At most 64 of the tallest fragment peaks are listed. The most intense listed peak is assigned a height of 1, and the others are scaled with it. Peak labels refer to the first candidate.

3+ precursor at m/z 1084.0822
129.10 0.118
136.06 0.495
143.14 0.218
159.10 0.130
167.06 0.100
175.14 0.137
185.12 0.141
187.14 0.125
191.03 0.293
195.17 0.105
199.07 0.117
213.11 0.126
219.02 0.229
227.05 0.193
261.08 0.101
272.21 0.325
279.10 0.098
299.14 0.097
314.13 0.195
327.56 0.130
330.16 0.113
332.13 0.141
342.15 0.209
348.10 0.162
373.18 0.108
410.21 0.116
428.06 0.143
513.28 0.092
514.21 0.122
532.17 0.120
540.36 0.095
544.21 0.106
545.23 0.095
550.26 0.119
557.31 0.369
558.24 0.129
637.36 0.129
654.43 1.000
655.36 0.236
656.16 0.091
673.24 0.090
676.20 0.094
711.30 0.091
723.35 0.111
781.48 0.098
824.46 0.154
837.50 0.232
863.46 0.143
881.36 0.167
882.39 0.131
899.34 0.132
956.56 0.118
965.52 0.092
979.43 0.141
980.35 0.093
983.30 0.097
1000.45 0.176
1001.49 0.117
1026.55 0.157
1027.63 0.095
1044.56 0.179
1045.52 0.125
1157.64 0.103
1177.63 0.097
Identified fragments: Y immonium 136.06; y1+ 175.14; y3++ 187.14; a2+ 191.03; b2+ 219.02; y2+ 272.21; b3-H2O+ 330.16; b3+ 348.10; y3+ 373.18; b5-H2O+ 532.17; b5+ 550.26; y5+ 557.31; y5+ isotope 558.24; y6-NH3+ 637.36; y6+ 654.43; y6+ isotope 655.36; y7-H3PO4+ 723.35; y8-H3PO4+ 824.46; y9-H3PO4+ 881.36; y9+ 979.43; y9+ isotope 980.35; y10-H3PO4+ 1044.56; y10-H3PO4+ isotope 1045.52; y11-H3PO4+ 1157.64
Proposed sequence: SMESDPEDFS(+79.97)DETNTETLYGTS(+79.97)PPSTPR
ID confidence: possible, 40%
Close rivals: SMESDPEDFSDETNTET(+79.97)LYGTS(+79.97)PPSTPR (unlikely, 15%); SMES(+79.97)DPEDFSDETNTETLYGTS(+79.97)PPSTPR (unlikely, 10%); SMESDPEDFSDETNT(+79.97)ETLYGTS(+79.97)PPSTPR (unlikely, 10%)

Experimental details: Sampled organism(s): Mus musculus. MS instrument: Orbitrap Fusion Lumos. The fragment scans are low resolution (about ±0.5 m/z).